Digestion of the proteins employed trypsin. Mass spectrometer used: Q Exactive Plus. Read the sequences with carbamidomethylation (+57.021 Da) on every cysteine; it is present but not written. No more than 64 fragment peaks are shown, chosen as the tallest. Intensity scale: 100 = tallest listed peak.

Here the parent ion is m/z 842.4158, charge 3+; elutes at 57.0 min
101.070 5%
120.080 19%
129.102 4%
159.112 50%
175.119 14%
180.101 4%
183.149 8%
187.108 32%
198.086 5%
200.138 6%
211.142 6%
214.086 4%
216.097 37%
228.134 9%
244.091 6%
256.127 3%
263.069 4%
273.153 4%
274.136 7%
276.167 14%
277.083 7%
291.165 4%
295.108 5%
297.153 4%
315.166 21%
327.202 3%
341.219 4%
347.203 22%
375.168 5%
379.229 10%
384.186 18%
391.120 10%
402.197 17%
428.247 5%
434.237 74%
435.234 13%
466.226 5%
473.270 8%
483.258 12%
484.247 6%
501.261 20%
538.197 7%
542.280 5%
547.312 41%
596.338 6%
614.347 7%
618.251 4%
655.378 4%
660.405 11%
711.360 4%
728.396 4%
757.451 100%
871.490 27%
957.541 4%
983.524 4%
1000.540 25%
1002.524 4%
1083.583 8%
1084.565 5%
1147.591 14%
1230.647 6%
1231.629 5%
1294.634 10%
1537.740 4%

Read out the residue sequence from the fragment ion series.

Taking the precursor at m/z 842.4158 with its charge of 3+, we get a neutral mass of 2524.226 Da.

Beginning at water plus a proton (19.018), read the y ions from the C-terminus:
y1 175.119: +156.101 = R
y2 276.167: +101.048 = T
y3 347.203: +71.036 = A
y4 434.237: +87.034 = S
y5 547.312: +113.075 = L/I
y6 660.405: +113.093 = L/I
y7 757.451: +97.046 = P
y8 871.490: +114.039 = N
y9 1000.540: +129.050 = E
y10 1147.591: +147.051 = M(+15.99)
y? 1537.740: +390.149 = unidentified residues
From the final y ion to the whole peptide (MH+): 987.49 = unidentified residues

Reading from the N-terminal end, the b series starts at a proton (1.007):
b2 187.108: +186.101 = a gap that could be S + V
b3 274.136: +87.028 = S
b4 402.197: +128.061 = Q
b5 501.261: +99.064 = V
b6 614.347: +113.086 = L/I
b7 728.396: +114.049 = N

The complement of y 1537.740 lies 260.10 from b 728.396: a gap that could be L/I + M(+15.99), or P + Y

Together the steps give [186.101 Da]SQVLN[260.10 Da][390.149 Da]M(ox)ENPLLSATR, with each open stretch written as its mass. Read L as L or I.

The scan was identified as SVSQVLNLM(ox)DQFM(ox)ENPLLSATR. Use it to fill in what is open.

SV accounts for the 186.101 gap (calc. 186.100).
LM(ox) accounts for the 260.10 gap (calc. 260.119).
DQF accounts for the 390.149 gap (calc. 390.154).
Whole peptide: calculated 2524.230 Da, measured 2524.226.

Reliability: confident, 99%
Annotation: {"Q immonium": 101.070, "F immonium": 120.080, "a2": 159.112, "y1": 175.119, "int. PL-CO": 183.149, "b2": 187.108, "int. SQ-H2O": 198.086, "int. QV-CO": 200.138, "int. PL": 211.142, "int. SQ": 216.097, "int. QV": 228.134, "int. DQ": 244.091, "b3-H2O": 256.127, "int. M(ox)D": 263.069, "b3": 274.136, "y2": 276.167, "int. M(ox)E": 277.083, "int. VSQ-H2O": 297.153, "int. VSQ": 315.166, "int. VLN": 327.202, "int. QVL": 341.219, "y3": 347.203, "int. NLM(ox)": 375.168, "y7(2+)": 379.229, "b4-H2O": 384.186, "b4": 402.197, "int. SQVL": 428.247, "y4": 434.237, "a5": 473.270, "b5-H2O": 483.258, "b5-NH3": 484.247, "b5": 501.261, "int. M(ox)DQF": 538.197, "y5": 547.312, "b6-H2O": 596.338, "b6": 614.347, "y6": 660.405, "b7-NH3": 711.360, "b7": 728.396, "y7": 757.451, "y8": 871.490, "y9-NH3": 983.524, "y9": 1000.540, "y10-CH4SO": 1083.583, "y10": 1147.591, "y11-CH4SO": 1230.647, "y11": 1294.634, "y13": 1537.740}